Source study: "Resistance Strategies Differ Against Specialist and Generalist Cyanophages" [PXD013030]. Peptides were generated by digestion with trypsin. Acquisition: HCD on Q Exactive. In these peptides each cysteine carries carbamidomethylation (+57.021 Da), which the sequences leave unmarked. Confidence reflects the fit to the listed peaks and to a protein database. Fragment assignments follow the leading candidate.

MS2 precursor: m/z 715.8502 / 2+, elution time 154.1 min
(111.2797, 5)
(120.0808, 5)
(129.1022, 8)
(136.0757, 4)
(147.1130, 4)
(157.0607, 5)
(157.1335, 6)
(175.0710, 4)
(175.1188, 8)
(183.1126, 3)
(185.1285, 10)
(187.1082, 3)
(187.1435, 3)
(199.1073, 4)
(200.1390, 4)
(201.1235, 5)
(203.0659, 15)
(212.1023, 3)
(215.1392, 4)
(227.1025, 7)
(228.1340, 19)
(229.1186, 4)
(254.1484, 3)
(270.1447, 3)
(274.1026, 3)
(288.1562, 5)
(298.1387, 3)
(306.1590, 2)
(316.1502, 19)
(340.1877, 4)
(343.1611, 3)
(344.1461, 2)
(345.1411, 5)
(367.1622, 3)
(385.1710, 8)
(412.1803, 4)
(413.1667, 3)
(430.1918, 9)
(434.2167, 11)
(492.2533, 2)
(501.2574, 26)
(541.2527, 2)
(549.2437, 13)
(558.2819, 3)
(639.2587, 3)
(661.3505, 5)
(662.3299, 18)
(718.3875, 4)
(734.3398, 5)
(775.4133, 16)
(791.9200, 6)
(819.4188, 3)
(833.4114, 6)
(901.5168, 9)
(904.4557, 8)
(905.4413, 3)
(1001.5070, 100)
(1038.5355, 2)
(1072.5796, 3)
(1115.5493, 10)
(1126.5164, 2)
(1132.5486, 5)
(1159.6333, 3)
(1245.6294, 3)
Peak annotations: {"y1": 175.1188, "y2": 306.1590, "y3": 434.2167, "y4": 549.2437, "y5": 662.3299, "y6": 775.4133, "y7": 904.4557, "y8": 1001.5070, "y8^2": 501.2574, "y9": 1115.5493, "y9^2": 558.2819, "b2": 203.0659, "b3": 316.1502, "b4": 430.1918, "y8-18^2": 492.2533, "b3-18": 298.1387, "b4-18": 412.1803, "b4-17": 413.1667, "b6-17": 639.2587, "a2": 175.0710, "a3": 288.1562, "internal-PE-28": 199.1073, "internal-LN-28": 200.1390, "internal-DL-28": 201.1235, "internal-NP": 212.1023, "internal-PE": 227.1025, "internal-LN": 228.1340, "internal-DL": 229.1186, "internal-PEL": 340.1877, "internal-DLN": 343.1611}
Peptide matches:
1. SDLNPELLDQMR [secure]
Modifications: none
Molecular formula: C59H99N17O22S
Matched intensity: 69%
Precursor neutral mass: 1429.686 Da
Order not shown by the fragments: S1-D2